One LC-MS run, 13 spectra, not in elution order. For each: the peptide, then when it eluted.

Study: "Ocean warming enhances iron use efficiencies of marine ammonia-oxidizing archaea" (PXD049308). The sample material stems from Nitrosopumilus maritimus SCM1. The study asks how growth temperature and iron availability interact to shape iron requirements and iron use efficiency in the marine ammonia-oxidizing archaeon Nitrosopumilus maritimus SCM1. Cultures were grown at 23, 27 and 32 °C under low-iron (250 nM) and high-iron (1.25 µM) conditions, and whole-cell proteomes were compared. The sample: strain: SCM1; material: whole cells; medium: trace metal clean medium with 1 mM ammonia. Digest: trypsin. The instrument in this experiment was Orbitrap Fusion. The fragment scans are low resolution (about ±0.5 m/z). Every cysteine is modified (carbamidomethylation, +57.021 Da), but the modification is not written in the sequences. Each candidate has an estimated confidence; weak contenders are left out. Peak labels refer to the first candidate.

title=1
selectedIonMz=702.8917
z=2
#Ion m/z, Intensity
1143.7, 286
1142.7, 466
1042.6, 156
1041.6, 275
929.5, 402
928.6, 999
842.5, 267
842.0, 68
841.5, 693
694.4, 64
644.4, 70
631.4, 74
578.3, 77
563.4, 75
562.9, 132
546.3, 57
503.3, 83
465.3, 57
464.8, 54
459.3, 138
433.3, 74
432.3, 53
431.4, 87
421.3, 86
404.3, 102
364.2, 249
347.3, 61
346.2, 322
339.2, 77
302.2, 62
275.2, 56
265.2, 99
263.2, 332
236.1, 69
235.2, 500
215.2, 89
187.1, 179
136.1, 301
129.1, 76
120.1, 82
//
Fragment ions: 275.2 [y3+ +GAK], 404.3 [y4+ +E], 503.3 [y5+ +V], 631.4 [y6+ +Q], 841.5 [y8+ +PI], 421.3 [y8++], 928.6 [y9+ +S], 464.8 [y9++], 1041.6 [y10+ +I], 1142.7 [y11+ +T], 263.2 [b2+ +VY], 364.2 [b3+ +T], 129.1 [y1-H2O+], 562.9 [y11-H2O++], 346.2 [b3-H2O+], 459.3 [b4-H2O+], 546.3 [b5-H2O+], 235.2 [a2+], 136.1 [Imm-Y], 929.5 [y9+ isotope], 1042.6 [y10+ isotope], 1143.7 [y11+ isotope]
Best match: VYTISPIQVEGAK
Match confidence: 0.99
Close rivals: none
RT: 25.7 min

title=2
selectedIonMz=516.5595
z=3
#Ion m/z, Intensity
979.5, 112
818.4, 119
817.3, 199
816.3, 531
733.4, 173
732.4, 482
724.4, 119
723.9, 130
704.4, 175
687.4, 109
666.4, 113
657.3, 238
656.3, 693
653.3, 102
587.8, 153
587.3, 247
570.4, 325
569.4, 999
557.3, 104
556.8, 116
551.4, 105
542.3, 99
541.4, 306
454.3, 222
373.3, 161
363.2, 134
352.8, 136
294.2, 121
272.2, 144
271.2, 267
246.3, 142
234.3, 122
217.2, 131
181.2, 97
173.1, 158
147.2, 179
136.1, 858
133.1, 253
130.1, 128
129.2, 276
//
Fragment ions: 147.2 [y1+ +K], 294.2 [y2+ +F], 454.3 [y3+ +C], 656.3 [y5+ +SD], 816.3 [y6+ +C], 666.4 [y10++], 723.9 [y11++ +D], 217.2 [b2+ +TD], 373.3 [b3+ +R], 732.4 [b6+ +PVY], 129.2 [y1-H2O+], 541.4 [a5+], 551.4 [b5-H2O+ or y4-H2O+], 569.4 [b5+ or y4+], 979.5 [y7+ or b8+], 136.1 [Imm-Y], 657.3 [y5+ isotope], 733.4 [b6+ isotope], 817.3 [y6+ isotope]
Best match: TDRPVYCSDCFK
Match confidence: 0.98
Close rivals: none
RT: 12.0 min

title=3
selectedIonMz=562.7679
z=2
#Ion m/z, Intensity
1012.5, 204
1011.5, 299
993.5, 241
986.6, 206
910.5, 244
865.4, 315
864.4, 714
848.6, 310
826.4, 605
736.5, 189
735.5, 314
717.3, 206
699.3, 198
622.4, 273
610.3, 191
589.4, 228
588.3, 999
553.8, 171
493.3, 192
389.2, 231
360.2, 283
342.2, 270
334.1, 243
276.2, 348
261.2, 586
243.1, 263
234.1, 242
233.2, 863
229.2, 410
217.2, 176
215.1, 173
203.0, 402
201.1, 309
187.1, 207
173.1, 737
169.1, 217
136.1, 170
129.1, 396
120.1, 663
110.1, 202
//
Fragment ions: 588.3 [y5+], 717.3 [y6+ +E], 864.4 [y7+ +F], 1011.5 [y8+ +F], 129.1 [y1-H2O+], 699.3 [y6-H2O+], 993.5 [y8-H2O+], 233.2 [a2+], 243.1 [y2-H2O+ or b2-H2O+], 261.2 [y2+ or b2+], 553.8 [prec-H2O++], 120.1 [Imm-F], 589.4 [y5+ isotope], 865.4 [y7+ isotope], 1012.5 [y8+ isotope]
Best match: IFFEPDDNK
Match confidence: 0.99
Close rivals: none
RT: 22.8 min

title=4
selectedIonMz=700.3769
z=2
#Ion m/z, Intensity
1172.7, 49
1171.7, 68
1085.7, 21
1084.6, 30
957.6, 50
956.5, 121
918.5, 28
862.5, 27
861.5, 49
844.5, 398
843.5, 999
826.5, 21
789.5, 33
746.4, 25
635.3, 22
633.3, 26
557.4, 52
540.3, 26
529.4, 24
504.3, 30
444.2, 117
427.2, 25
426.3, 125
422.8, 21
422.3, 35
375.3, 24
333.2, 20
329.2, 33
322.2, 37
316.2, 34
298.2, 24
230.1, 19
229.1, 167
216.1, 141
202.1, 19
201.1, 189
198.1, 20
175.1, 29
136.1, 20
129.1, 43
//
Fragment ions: 175.1 [y1+ +R], 375.3 [y3+ +SI], 504.3 [y4+ +E], 633.3 [y5+ +E], 746.4 [y6+ +I], 843.5 [y7+ +P], 422.3 [y7++], 956.5 [y8+ +I], 1171.7 [y10+ +SQ], 229.1 [b2+ +DI], 316.2 [b3+ +S], 444.2 [b4+ +Q], 557.4 [b5+ +I], 826.5 [y7-NH3+], 298.2 [b3-H2O+], 426.3 [b4-H2O+], 540.3 [b5-NH3+], 201.1 [a2+], 529.4 [a5+], 844.5 [y7+ isotope], 957.6 [y8+ isotope], 1172.7 [y10+ isotope]
Best match: DISQIPIEESIR
Match confidence: 0.99
Close rivals: none
RT: 29.5 min

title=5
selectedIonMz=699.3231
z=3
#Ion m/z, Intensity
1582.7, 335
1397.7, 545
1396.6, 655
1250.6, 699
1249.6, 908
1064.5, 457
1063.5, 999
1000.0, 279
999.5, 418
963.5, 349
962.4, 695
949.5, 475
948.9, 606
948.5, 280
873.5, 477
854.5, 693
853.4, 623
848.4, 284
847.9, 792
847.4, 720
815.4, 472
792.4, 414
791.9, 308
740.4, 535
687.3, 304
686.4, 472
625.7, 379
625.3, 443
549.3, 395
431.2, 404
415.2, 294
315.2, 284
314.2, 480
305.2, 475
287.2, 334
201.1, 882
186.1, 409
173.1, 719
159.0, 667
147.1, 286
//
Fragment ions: 147.1 [y1+ +K], 305.2 [y3+ +GT], 549.3 [y5+ +ED], 686.4 [y6+ +H], 815.4 [y7+ +E], 962.4 [y8+ +F], 1063.5 [y9+ +T], 1249.6 [y10+ +W], 625.3 [y10++], 1396.6 [y11+ +F], 1582.7 [y12+ +W], 791.9 [y12++], 948.5 [y15++ +GQQ], 201.1 [b2+ +VT], 847.4 [b7+], 415.2 [b7-H2O++], 173.1 [a2+], 159.0 [Imm-W], 963.5 [y8+ isotope], 1064.5 [y9+ isotope], 1250.6 [y10+ isotope], 1397.7 [y11+ isotope]
Best match: VTGQQWFWTFEHEDGTK
Match confidence: 0.99
Close rivals: none
RT: 38.8 min

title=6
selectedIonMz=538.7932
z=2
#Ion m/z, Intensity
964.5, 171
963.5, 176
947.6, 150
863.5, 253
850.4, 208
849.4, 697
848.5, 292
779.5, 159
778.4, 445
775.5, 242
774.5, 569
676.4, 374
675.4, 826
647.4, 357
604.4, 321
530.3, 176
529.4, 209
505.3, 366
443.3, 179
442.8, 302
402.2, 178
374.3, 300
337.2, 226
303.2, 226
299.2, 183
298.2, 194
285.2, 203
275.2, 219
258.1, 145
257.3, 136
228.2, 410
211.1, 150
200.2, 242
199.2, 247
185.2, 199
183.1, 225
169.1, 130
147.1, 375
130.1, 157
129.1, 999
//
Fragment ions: 374.3 [y3+ +VQK], 505.3 [y4+ +M], 604.4 [y5+ +V], 675.4 [y6+ +A], 774.5 [y7+ +V], 303.2 [b3+ +SSQ], 402.2 [b4+ +V], 129.1 [y1-H2O+], 257.3 [y2-H2O+], 258.1 [y2-NH3+], 285.2 [b3-H2O+], 147.1 [y1+ or a2+], 275.2 [y2+ or a3+], 676.4 [y6+ isotope], 775.5 [y7+ isotope]
Best match: SSQVAVMVQK
Match confidence: 0.99
Close rivals: none
RT: 9.5 min

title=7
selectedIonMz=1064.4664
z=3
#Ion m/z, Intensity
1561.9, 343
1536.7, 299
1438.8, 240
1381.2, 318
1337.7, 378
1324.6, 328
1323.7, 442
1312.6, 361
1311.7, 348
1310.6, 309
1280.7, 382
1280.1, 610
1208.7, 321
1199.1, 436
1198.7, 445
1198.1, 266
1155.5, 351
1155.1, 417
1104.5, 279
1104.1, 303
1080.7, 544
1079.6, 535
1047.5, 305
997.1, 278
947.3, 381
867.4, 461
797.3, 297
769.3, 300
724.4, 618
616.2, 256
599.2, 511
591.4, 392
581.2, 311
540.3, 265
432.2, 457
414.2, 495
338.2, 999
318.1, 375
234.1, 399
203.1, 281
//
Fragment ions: 234.1 [y2+ +SK], 591.4 [y5+ +KND], 867.4 [y7+ +YL], 1079.6 [y9+ +PD], 540.3 [y9++], 1208.7 [y10+ +E], 1323.7 [y11+ +D], 1536.7 [y13+ +NV], 947.3 [y16++ +QVE], 1104.1 [y19++ +TNV], 1198.1 [y21++ +ST], 1280.1 [y22++ +Y], 203.1 [b2+ +SD], 318.1 [b3+ +D], 432.2 [b5+ +GG], 797.3 [b8+ +SDY], 414.2 [b5-H2O+], 616.2 [b7-H2O+], 1324.6 [y11+ isotope]
Best match: SDDGGSDYSTTNVQVENVDEPDYLKNDSK
Match confidence: 0.99
Close rivals: none
RT: 22.7 min

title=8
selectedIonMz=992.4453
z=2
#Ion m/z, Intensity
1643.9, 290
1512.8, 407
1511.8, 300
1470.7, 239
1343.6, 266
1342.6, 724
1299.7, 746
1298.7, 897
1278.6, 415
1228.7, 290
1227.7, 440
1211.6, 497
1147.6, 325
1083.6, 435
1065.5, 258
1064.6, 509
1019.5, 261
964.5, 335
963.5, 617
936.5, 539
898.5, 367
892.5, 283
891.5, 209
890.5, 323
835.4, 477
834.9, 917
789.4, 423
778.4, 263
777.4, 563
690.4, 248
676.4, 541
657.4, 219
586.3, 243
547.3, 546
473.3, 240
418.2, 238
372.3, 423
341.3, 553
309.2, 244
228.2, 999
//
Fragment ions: 418.2 [y3+ +ENR], 547.3 [y4+ +E], 676.4 [y5+ +E], 789.4 [y6+ +L], 936.5 [y7+ +F], 1083.6 [y8+ +M[Oxidation]], 1211.6 [y9+ +Q], 1342.6 [y10+ +M], 1470.7 [y11+ +Q], 834.9 [y13++ +PT], 892.5 [y14++ +D], 1343.6 [y10+ isotope]
Best match: ISDPTQMQM[Oxidation]FLEEENR
Match confidence: 0.99
Close rivals: none
RT: 32.2 min

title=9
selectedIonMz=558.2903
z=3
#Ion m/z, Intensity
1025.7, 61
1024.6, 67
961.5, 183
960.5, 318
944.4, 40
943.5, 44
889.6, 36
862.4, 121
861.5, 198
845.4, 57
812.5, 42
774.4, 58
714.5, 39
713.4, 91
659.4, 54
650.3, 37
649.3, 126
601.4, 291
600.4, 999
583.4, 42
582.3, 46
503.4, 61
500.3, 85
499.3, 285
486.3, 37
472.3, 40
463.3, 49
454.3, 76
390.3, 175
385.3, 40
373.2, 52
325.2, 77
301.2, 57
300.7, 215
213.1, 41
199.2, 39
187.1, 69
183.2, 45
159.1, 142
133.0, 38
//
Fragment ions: 390.3 [y3+ +NEK], 503.4 [y4+ +I], 600.4 [y5+ +P], 300.7 [y5++], 713.4 [y6+ +I], 812.5 [y7+ +V], 1024.6 [y9+ +PD], 187.1 [b2+ +DA], 486.3 [b5+ +GNK], 649.3 [b6+ +Y], 325.2 [b6++], 861.5 [b8+ +PD], 960.5 [b9+ +V], 373.2 [y3-NH3+], 582.3 [y5-H2O+], 943.5 [b9-NH3+], 159.1 [a2+], 601.4 [y5+ isotope], 650.3 [b6+ isotope], 714.5 [y6+ isotope], 862.4 [b8+ isotope], 961.5 [b9+ isotope]
Best match: DAGNKYPDVIPINEK
Match confidence: 0.99
Close rivals: none
RT: 21.9 min

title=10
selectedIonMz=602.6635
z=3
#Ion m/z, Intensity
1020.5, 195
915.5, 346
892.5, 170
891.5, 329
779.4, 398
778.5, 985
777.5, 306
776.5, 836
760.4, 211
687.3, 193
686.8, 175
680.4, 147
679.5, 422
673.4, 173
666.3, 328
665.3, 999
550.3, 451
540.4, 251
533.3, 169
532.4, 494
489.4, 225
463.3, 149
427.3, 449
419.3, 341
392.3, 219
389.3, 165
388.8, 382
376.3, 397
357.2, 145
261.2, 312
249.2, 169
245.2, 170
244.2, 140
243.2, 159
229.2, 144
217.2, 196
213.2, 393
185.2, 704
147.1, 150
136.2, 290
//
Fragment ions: 147.1 [y1+ +K], 261.2 [y2+ +N], 392.3 [y3+ +M], 463.3 [y4+ +A], 550.3 [y5+ +S], 665.3 [y6+ +D], 778.5 [y7+ +L], 891.5 [y8+ +I], 1020.5 [y9+ +E], 213.2 [b2+ +LV], 376.3 [b3+ +Y], 489.4 [b4+ +L], 245.2 [b4++], 673.4 [b6+ +PS], 915.5 [b8+ +LE], 243.2 [y2-H2O+], 760.4 [y7-H2O+], 185.2 [a2+], 136.2 [Imm-Y], 666.3 [y6+ isotope], 779.4 [y7+ isotope], 892.5 [y8+ isotope]
Best match: LVYLPSLEILDSAMNK
Match confidence: 0.99
Close rivals: none
RT: 52.8 min

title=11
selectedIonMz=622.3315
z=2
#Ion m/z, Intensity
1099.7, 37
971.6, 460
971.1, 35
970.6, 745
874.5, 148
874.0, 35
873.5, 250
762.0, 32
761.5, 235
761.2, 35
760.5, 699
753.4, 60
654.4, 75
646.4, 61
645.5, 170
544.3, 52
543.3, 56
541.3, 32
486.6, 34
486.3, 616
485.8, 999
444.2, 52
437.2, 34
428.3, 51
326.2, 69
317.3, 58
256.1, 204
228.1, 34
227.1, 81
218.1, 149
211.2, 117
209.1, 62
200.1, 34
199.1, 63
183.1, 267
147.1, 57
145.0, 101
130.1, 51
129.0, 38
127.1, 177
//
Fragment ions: 147.1 [y1+ +K], 218.1 [y2+ +A], 317.3 [y3+ +V], 645.5 [y6+ +TNL], 760.5 [y7+ +D], 873.5 [y8+ +I], 437.2 [y8++], 970.6 [y9+ +P], 485.8 [y9++], 1099.7 [y10+ +E], 145.0 [b2+ +GS], 130.1 [y1-NH3+], 428.3 [y8-H2O++], 127.1 [b2-H2O+], 256.1 [b3-H2O+], 646.4 [y6+ isotope]
Best match: GSEPIDTNLVAK
Match confidence: 0.99
Close rivals: none
RT: 16.6 min

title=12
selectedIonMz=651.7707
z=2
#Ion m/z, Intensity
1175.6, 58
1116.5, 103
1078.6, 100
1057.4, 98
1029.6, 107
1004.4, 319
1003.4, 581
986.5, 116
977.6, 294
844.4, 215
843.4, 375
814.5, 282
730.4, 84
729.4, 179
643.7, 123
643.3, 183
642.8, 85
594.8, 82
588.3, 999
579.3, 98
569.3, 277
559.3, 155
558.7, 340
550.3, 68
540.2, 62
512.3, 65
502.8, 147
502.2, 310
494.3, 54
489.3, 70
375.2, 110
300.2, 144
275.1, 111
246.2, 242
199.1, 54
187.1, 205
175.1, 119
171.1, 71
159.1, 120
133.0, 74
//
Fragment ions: 175.1 [y1+ +R], 246.2 [y2+ +A], 375.2 [y3+ +E], 512.3 [y4+ +H], 569.3 [y5+ +G], 729.4 [y6+ +C], 843.4 [y7+ +N], 1003.4 [y8+ +C], 502.2 [y8++], 1116.5 [y9+ +L], 558.7 [y9++], 187.1 [b2+ +DA], 300.2 [b3+ +L], 1057.4 [b9+], 494.3 [y4-H2O+], 986.5 [y8-NH3+], 159.1 [a2+], 642.8 [prec-H2O++], 643.7 [prec-NH3++], 730.4 [y6+ isotope], 844.4 [y7+ isotope], 1004.4 [y8+ isotope]
Best match: DALCNCGHEAR
Match confidence: 0.99
Close rivals: none
RT: 5.0 min

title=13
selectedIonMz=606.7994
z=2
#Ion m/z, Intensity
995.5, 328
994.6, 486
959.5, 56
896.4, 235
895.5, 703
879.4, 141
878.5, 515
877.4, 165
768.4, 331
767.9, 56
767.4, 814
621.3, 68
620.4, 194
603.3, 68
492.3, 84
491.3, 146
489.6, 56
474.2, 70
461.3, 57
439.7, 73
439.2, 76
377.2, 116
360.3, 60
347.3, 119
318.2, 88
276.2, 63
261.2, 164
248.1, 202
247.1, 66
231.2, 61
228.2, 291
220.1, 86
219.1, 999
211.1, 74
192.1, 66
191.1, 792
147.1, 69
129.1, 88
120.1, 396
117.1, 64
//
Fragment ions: 147.1 [y1+ +K], 276.2 [y2+ +E], 377.2 [y3+ +T], 491.3 [y4+ +N], 620.4 [y5+ +E], 767.4 [y6+ +F], 895.5 [y7+ +Q], 994.6 [y8+ +V], 219.1 [b2+ +AF], 318.2 [b3+ +V], 129.1 [y1-H2O+], 360.3 [y3-NH3+], 474.2 [y4-NH3+], 603.3 [y5-NH3+], 877.4 [y7-H2O+], 878.5 [y7-NH3+], 439.2 [y7-H2O++], 191.1 [a2+], 120.1 [Imm-F], 621.3 [y5+ isotope], 879.4 [y7-NH3+ isotope], 896.4 [y7+ isotope], 995.5 [y8+ isotope]
Best match: AFVQFENTEK
Match confidence: 0.99
Close rivals: none
RT: 19.1 min